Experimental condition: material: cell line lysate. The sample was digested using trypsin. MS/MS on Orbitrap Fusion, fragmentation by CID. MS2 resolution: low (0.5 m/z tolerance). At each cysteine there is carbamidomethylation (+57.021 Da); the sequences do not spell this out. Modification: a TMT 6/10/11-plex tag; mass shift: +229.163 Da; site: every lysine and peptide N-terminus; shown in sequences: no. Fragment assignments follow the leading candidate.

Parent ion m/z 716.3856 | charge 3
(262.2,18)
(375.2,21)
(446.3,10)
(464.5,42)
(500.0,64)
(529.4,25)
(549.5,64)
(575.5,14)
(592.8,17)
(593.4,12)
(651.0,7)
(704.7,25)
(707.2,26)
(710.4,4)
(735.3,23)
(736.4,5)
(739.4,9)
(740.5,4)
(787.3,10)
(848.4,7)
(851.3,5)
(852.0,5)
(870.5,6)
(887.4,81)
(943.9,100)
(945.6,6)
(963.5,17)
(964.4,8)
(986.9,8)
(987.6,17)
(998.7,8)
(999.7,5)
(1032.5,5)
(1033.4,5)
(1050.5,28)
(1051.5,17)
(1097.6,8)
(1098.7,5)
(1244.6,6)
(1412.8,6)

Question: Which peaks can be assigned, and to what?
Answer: y2 = 262.2; y3 = 375.2; y4 = 446.3; b7^2 = 464.5; b8^2 = 500.0; b3 = 529.4; b9^2 = 549.5; y10^2 = 575.5; b10^2 = 592.8; y13^2 = 704.7; b12^2 = 707.2; p-H2O^3 = 710.4; y6 = 735.3; y6+i = 736.4; b5 = 739.4; b5+i = 740.5; b13^2 = 787.3; y7 = 848.4; b14^2 = 851.3; b6 = 870.5; b15^2 = 887.4; b16^2 = 943.9; y8 = 963.5; y8+i = 964.4; b17^2 = 986.9; b8 = 998.7; b8+i = 999.7; y9-H2O = 1032.5; y9 = 1050.5; y9+i = 1051.5; b9 = 1097.6; b9+i = 1098.7; b12 = 1412.8

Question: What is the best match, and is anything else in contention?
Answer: VTVPLMGAVSDLCEALSR
Posterior probability: 99%

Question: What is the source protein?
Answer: Ubiquitin carboxyl-terminal hydrolase 4 (USP4, Q13107), residues 507 to 524.

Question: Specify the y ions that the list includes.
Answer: y2, y3, y4, y6, y7, y8, y9, y10 and y13.

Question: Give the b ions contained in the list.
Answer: b3, b5, b6, b7, b8, b9, b10, b12, b13, b14, b15, b16 and b17.

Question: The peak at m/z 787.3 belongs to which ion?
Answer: m/z 787.3: b13^2, the first 13 residues (VTVPLMGAVSDLC), charge 2+.